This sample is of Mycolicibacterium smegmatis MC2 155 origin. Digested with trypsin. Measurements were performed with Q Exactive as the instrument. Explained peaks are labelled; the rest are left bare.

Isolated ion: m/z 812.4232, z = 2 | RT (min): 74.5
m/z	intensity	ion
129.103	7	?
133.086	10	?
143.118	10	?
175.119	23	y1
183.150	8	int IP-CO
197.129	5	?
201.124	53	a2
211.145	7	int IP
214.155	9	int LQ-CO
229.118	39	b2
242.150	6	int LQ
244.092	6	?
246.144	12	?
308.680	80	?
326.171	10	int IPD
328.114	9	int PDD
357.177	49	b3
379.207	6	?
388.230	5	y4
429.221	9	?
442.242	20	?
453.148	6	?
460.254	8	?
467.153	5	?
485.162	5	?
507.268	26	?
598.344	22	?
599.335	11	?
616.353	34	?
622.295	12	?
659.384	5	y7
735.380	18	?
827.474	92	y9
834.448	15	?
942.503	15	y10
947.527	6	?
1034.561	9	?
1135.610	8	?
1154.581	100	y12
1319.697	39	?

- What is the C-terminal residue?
  R, that is, arginine.

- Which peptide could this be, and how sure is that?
  DLQIPDDPASAIAAAR [0.99]

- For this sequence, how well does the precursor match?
  The calculated m/z is 812.4205, so the error is +3.4 ppm.

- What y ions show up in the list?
  y1, y4, y7, y9, y10 and y12.